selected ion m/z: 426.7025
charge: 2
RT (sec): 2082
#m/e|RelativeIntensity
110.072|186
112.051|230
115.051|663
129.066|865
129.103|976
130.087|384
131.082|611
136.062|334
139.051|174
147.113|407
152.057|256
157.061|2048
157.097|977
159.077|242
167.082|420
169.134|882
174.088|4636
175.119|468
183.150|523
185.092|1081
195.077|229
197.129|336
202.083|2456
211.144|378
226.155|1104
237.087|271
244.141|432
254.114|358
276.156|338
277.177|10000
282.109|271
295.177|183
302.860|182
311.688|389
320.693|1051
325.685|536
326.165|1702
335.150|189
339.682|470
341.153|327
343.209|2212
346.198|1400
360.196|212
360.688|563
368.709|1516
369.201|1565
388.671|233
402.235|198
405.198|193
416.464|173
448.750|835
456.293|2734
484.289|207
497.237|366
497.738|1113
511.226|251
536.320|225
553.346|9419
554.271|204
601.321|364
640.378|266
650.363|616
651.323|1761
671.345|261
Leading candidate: NSPLVS[Phospho]R
Est. probability: 99%
Elemental formula: C32H58N11O14P; Intensity explained: 64%; Bonds covered: 3 of 6; Organism: Homo sapiens; Observed mass: 851.390 Da
Ion assignments: 175.119 y1 | 554.271 y4 | 651.323 y5 | 326.165 y5^2 | 202.083 b2 | 244.141 y2-H3PO4 | 343.209 y3-H3PO4 | 456.293 y4-H3PO4 | 553.346 y5-H3PO4 | 277.177 y5-H3PO4^2 | 640.378 y6-H3PO4 | 320.693 y6-H3PO4^2 | 282.109 b3-NH3 | 174.088 a2 | 157.097 internal SP-CO | 167.082 internal SP-H2O | 183.150 internal PL-CO | 185.092 internal SP | 211.144 internal PL

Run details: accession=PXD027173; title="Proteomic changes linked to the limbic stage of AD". Sample source (organism): Homo sapiens. Conditions of this sample: material: brain tissue, entorhinal cortex; clinical group: Alzheimer's disease (Braak stage III-IV); extract: Fe(III)-IMAC phosphopeptide enrichment. The digestion used trypsin. Instrument: Q Exactive HF; fragmentation: HCD.